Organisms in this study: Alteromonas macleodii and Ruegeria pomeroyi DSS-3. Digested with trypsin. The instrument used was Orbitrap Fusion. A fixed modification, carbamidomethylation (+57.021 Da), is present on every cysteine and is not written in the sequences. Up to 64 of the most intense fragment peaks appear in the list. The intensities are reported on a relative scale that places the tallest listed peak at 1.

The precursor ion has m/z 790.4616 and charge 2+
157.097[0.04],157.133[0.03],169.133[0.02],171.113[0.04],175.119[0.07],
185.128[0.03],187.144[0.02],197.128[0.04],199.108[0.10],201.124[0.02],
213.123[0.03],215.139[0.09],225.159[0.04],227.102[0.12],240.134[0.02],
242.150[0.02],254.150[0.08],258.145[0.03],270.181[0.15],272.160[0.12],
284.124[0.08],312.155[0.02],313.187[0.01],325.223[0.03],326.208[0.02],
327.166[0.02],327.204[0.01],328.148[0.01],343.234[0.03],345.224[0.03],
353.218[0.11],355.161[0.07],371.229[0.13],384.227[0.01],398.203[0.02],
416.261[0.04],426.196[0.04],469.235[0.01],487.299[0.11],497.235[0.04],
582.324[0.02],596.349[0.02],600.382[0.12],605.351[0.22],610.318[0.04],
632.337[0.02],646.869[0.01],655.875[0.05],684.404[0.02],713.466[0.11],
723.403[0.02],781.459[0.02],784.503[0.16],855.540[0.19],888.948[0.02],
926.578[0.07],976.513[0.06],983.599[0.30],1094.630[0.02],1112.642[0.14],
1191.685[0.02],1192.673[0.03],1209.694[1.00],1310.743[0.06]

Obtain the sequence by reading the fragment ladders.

A precursor at m/z 790.4616 with charge 2+ means a neutral mass of 1578.909 Da.

y ladder from the C-terminus, baseline water + proton = 19.018:
y1 175.119: +156.101 = R
y3 345.224: +170.105 = perhaps A + V, or G + L/I (order unknown)
y4 416.261: +71.037 = A
y5 487.299: +71.038 = A
y6 600.382: +113.083 = L/I
y7 713.466: +113.084 = L/I
y8 784.503: +71.037 = A
y9 855.540: +71.037 = A
y10 926.578: +71.038 = A
y11 983.599: +57.021 = G
y12 1112.642: +129.043 = E
y13 1209.694: +97.052 = P
y14 1310.743: +101.049 = T
Difference between MH+ and the last y ion: 269.17 = perhaps L/I + R (order unknown)

b ions in order from the N-terminus, measured from a proton (1.007):
b ion 157.097: +156.090 = perhaps R, or G + V (order unknown)
b ion 270.181: +113.084 = L/I
b ion 371.229: +101.048 = T

That gives <gap 156.090>LTPEGAAALLAA<gap 170.105>R; these steps do not settle the rest. L stands for leucine or isoleucine, which have the same mass.

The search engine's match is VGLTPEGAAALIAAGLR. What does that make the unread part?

156.090: VG, 156.090 by calculation
170.105: GL, 170.106 by calculation
The whole peptide comes to 1578.909 Da, against 1578.909 measured.

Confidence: 0.99
Annotated peaks:
b2	157.097
internal AL-CO	157.133
internal GL	171.113
y1	175.119
internal AL	185.128
internal LT-CO	187.144
internal LT-H2O	197.128
internal TP	199.108
internal LT	215.139
internal PE	227.102
internal AGL	242.150
internal GLT-H2O	254.150
b3	270.181
internal GLT	272.160
internal PEG	284.124
internal IAAG	313.187
internal AAAL	327.204
internal TPE	328.148
a4	343.234
y3	345.224
b4-H2O	353.218
internal PEGA	355.161
b4	371.229
y4	416.261
internal PEGAA	426.196
y5	487.299
internal PEGAAA	497.235
y13-H2O²⁺	596.349
y6	600.382
y13²⁺	605.351
y14-H2O²⁺	646.869
y14²⁺	655.875
y7	713.466
prec-H2O²⁺	781.459
y8	784.503
y9	855.540
y10	926.578
y11	983.599
y12-H2O	1094.630
y12	1112.642
y13-H2O	1191.685
y13-NH3	1192.673
y13	1209.694
y14	1310.743